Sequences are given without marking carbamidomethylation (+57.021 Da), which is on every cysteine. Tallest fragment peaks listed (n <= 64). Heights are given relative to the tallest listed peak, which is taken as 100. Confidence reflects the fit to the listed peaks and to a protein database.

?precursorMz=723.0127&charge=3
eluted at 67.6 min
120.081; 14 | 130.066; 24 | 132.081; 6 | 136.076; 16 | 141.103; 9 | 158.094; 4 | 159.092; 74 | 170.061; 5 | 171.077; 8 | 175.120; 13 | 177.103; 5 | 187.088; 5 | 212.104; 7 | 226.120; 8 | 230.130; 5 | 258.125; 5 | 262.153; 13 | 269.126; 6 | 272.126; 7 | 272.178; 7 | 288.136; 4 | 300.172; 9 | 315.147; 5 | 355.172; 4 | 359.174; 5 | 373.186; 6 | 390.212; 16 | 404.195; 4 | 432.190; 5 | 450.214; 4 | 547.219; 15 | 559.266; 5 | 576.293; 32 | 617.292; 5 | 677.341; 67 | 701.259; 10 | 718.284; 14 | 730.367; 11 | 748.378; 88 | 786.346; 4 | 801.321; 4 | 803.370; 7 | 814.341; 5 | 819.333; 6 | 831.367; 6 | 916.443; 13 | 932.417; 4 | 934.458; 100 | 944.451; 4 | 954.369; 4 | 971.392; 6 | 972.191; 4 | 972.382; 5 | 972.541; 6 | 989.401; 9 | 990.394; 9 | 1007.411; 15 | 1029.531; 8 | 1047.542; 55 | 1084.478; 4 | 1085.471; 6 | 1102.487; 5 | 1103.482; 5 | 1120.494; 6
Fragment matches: y1 = 175.120 | y2 = 262.153 | y3 = 390.212 | y4 = 576.293 | y5 = 677.341 | y6 = 748.378 | y7 = 934.458 | y8 = 1047.542 | b10 = 1007.411 | b11 = 1120.494 | y1-NH3 = 158.094 | y3-NH3 = 373.186 | y4-NH3 = 559.266 | y6-H2O = 730.367 | y7-H2O = 916.443 | y8-H2O = 1029.531 | b2-H2O = 171.077 | b3-H2O = 272.126 | b10-H2O = 989.401 | b10-NH3 = 990.394 | b11-H2O = 1102.487 | internal PN = 212.104 | internal WA-CO = 230.130 | internal WA = 258.125 | internal PNG = 269.126 | internal IW-CO = 272.178 | internal TW = 288.136 | internal IW = 300.172 | internal WQ = 315.147 | internal WAT = 359.174 | internal PNGY = 432.190 | internal PNGYD = 547.219 | imm(Y) = 136.076 | imm(W) = 159.092 | b11-H2O iso1 = 1103.482
Possible peptides:
1) TSTPNGYDNGIIWATWQSR [high]
Molecular formula: C96H139N27O31; Monoisotopic mass: 2166.0130 Da; Error: +1.5 ppm; Bond coverage: 9 of 18; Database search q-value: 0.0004; Protein match: Fibrinogen gamma chain (FGG, A0A6J2DFB1); Protein positions: 383-401; Taxon: Zalophus californianus; Order not shown by the fragments: T1-G10

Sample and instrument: Origin (species): Zalophus californianus. Plasma diluted, reduced (DTT), alkylated (chloroacetamide), LysC/trypsin digested, C18 spin-column cleanup; nanoLC C18 65 min gradient on Orbitrap Fusion Lumos, positive mode, data-dependent HCD, high-resolution MS1 and MS2, label-free MS1 quantification. Conditions of this sample: material: plasma, undepleted. Digestion of the proteins employed trypsin. Acquired on Orbitrap Fusion Lumos.